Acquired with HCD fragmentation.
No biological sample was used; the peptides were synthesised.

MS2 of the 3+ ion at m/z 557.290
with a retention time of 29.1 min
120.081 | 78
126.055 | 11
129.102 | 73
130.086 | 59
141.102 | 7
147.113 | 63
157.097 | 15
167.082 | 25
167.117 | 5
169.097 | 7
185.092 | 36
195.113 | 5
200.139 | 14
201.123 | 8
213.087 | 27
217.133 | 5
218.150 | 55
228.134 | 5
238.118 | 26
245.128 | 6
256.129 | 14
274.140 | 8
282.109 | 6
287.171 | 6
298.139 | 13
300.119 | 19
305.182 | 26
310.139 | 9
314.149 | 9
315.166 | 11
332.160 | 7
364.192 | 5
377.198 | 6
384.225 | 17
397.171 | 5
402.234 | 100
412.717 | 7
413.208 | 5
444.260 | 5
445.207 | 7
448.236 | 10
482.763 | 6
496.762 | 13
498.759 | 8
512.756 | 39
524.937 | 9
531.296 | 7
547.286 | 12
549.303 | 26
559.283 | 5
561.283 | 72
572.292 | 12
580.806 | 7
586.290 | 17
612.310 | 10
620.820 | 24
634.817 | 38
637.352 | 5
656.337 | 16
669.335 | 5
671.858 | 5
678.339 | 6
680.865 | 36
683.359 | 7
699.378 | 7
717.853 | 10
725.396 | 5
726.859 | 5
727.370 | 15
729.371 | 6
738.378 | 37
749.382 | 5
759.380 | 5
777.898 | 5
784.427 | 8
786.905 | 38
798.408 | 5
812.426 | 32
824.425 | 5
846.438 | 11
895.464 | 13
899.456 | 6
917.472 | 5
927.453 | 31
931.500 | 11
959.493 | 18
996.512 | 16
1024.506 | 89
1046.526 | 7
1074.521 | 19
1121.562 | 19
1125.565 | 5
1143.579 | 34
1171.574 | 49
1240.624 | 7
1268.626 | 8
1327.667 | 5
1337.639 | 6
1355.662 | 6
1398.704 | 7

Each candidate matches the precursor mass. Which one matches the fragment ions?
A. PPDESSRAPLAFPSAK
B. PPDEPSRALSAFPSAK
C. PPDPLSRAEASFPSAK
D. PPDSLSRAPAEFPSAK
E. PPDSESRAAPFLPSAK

Which one? D, PPDSLSRAPAEFPSAK.

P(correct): 0.99
Interpreted peaks: {"120.081": "immonium F", "129.102": "y1-H2O", "130.086": "y1-NH3", "141.102": "internal AP-CO", "147.113": "y1", "157.097": "internal PS-CO", "167.082": "internal PS-H2O", "167.117": "a2", "169.097": "internal AP", "185.092": "internal PS", "195.113": "b2", "200.139": "y2-H2O", "201.123": "y2-NH3", "213.087": "internal PD", "217.133": "internal FP-CO", "218.150": "y2", "238.118": "internal PSA-H2O", "245.128": "internal FP", "256.129": "internal PSA", "282.109": "internal PDS-H2O", "287.171": "y3-H2O", "298.139": "internal PAE", "300.119": "internal PDS", "305.182": "y3", "310.139": "b3", "314.149": "internal FPS-H2O", "332.160": "internal FPS", "377.198": "b7++", "384.225": "y4-H2O", "397.171": "b4", "402.234": "y4", "412.717": "b8++", "444.260": "internal SLSR", "445.207": "internal PAEF", "496.762": "b10++", "524.937": "y15+++", "531.296": "y5-H2O", "549.303": "y5", "561.283": "b11++", "572.292": "y11-NH3++", "580.806": "y11++", "634.817": "b12++", "637.352": "y12++", "656.337": "internal PDSLSR", "671.858": "y13-H2O++", "678.339": "y6", "680.865": "y13++", "717.853": "b14-H2O++", "726.859": "b14++", "729.371": "y14-H2O++", "738.378": "y14++", "749.382": "y7", "777.898": "y15-H2O++", "786.905": "y15++", "824.425": "b8", "846.438": "y8", "899.456": "y9-H2O", "917.472": "y9", "1121.562": "b11", "1143.579": "y11-NH3", "1240.624": "a12", "1268.626": "b12"}